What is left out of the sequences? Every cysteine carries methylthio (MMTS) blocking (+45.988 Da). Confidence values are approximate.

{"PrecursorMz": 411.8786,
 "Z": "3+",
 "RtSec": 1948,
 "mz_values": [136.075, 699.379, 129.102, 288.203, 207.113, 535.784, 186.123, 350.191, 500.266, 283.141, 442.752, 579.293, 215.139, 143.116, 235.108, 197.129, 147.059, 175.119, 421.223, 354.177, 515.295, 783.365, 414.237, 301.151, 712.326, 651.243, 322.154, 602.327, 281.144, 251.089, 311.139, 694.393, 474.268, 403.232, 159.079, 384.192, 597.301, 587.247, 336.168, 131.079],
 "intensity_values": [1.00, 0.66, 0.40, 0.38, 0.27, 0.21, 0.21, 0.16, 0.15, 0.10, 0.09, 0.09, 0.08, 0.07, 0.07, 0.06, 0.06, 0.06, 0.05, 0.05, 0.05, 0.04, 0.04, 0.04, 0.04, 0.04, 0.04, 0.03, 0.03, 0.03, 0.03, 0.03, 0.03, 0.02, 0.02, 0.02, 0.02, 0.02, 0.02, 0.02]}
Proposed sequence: YADGKPQADIR (confidence 99%)
PTMs: none
Molecular formula: C53H84N16O18
Calculated monoisotopic mass: 1232.6149 Da
Bond coverage: 10 of 10
Protein's organism: Heligmosomoides polygyrus
Peptide ends: one end was not made by the enzyme
Residues whose order the peaks leave open: none
Explained peaks: imm(Y) 136.075; y6 699.379; y2 288.203; a2 207.113; y10^2+ 535.784; int(GK) 186.123; y6^2+ 350.191; y9^2+ 500.266; y8^2+ 442.752; b2 235.108; y1 175.119; y7^2+ 414.237; int(DGK) 301.151; y5 602.327; y4 474.268; y3 403.232

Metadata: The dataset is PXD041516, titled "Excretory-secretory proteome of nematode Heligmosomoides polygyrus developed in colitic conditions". The sample was taken from Heligmosomoides polygyrus bakeri. Recorded for this sample: material: excretory-secretory products; time: L4 stage (6 days post infection). Proteolytic enzyme: trypsin. Instrument used: LTQ Orbitrap Elite.